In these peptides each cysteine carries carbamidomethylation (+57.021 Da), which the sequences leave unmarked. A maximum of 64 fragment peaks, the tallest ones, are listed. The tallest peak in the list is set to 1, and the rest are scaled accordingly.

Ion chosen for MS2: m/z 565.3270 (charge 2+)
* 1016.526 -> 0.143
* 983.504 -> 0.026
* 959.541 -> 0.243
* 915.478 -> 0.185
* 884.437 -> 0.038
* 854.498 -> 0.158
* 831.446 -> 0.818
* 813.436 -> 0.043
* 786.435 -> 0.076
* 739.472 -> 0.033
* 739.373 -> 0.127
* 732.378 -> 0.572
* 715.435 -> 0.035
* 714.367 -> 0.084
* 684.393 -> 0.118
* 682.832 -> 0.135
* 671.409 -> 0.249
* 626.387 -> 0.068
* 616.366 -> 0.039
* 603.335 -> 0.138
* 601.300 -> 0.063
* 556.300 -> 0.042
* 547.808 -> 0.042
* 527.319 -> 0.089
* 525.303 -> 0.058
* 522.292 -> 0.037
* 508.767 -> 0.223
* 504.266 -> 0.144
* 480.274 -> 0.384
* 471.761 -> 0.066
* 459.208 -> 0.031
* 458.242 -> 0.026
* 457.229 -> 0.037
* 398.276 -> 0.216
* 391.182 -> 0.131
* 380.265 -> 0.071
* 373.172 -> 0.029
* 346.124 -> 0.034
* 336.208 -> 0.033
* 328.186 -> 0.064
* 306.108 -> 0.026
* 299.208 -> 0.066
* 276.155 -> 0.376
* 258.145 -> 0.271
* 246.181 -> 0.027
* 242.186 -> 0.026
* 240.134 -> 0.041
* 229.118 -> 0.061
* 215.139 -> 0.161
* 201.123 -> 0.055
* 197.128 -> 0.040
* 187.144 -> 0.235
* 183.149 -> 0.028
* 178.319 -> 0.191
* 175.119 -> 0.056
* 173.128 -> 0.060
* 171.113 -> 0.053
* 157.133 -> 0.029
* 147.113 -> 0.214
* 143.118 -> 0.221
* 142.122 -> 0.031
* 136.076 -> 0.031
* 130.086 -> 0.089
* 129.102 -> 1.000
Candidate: GLKVEVLDEK
Match confidence: 99%
Next best: none found
PTMs: none; Chemical formula: C50H88N12O17; Calculated monoisotopic mass: 1128.6390 Da; Precursor mass error: +0.4 ppm
Peaks accounted for:
y1: 147.113
y2: 276.155
y3: 391.182
y4: 504.266
y5: 603.335
y6: 732.378
y7: 831.446
y8: 959.541
y8(2+): 480.274
b2: 171.113
b3: 299.208
b4: 398.276
b5: 527.319
b6: 626.387
b7: 739.472
b8: 854.498
y1-H2O: 129.102
y1-NH3: 130.086
y2-H2O: 258.145
y3-H2O: 373.172
y6-H2O: 714.367
y7-H2O: 813.436
y8-NH3(2+): 471.761
b4-H2O: 380.265
a2: 143.118
int VE-CO: 201.123
int VE: 229.118
int LK: 242.186
int VEV: 328.186
int EVLD: 457.229

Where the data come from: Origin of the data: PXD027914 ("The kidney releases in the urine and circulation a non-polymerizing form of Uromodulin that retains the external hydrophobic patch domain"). Sample details: organism: Homo sapiens; method: Orbitrap Fusion Lumos, trypsin digest, EThcD. Peptides were generated by digestion with trypsin. For these spectra the fragmentation method was HCD.